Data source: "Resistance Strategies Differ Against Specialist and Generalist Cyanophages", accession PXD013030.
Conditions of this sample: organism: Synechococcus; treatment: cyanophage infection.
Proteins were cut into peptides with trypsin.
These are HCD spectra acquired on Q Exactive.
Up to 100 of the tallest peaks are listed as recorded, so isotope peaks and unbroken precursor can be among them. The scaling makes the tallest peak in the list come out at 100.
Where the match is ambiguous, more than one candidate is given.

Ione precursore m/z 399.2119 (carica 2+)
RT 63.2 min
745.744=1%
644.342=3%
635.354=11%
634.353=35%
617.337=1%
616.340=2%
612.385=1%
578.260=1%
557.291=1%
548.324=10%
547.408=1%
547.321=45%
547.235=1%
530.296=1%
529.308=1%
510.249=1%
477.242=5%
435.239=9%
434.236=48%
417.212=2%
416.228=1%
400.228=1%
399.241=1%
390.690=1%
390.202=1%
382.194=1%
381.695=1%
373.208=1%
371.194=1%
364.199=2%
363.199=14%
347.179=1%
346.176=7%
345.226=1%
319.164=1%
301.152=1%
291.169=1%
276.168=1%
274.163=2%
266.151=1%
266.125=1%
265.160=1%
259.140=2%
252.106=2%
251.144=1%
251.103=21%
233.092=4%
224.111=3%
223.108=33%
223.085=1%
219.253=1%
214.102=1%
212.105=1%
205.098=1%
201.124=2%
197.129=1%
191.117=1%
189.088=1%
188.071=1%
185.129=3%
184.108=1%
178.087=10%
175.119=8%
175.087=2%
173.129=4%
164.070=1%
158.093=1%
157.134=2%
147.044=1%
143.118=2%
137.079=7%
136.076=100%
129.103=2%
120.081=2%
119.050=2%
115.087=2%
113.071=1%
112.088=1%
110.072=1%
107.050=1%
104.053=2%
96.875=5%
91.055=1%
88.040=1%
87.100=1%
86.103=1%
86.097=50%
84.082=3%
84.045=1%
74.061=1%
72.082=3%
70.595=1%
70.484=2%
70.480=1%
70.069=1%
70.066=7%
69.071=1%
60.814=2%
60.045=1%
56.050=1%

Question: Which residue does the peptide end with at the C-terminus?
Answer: The residue is arginine (R).

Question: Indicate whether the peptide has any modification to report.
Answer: No modification to report.

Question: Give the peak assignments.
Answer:
175.119 → y(1)
276.168 → y(2)
363.199 → y(3)
434.236 → y(4)
547.321 → y(5)
274.163 → y(5)²⁺
634.353 → y(6)
251.103 → b(2)
158.093 → y(1)-NH3
259.140 → y(2)-NH3
416.228 → y(4)-H2O
529.308 → y(5)-H2O
530.296 → y(5)-NH3
265.160 → y(5)-H2O²⁺
616.340 → y(6)-H2O
233.092 → b(2)-H2O
346.176 → b(3)-H2O
417.212 → b(4)-H2O
223.108 → a(2)
390.202 → precursor-H2O²⁺
157.134 → internal IA-CO
173.129 → internal SI-CO
185.129 → internal IA
189.088 → internal ST
201.124 → internal SI
373.208 → internal IAST
60.045 → imm S
74.061 → imm T
86.097 → imm L/I
112.088 → imm R-NH3
136.076 → imm Y
87.100 → imm L/I isotope
137.079 → imm Y isotope
224.111 → a(2) isotope
252.106 → b(2) isotope
347.179 → b(3)-H2O isotope
435.239 → y(4) isotope
548.324 → y(5) isotope
635.354 → y(6) isotope

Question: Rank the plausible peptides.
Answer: YSIASTR
Estimated probability: 0.99

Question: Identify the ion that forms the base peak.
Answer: Peak m/z 136.076 -> imm Y: the immonium ion of tyrosine.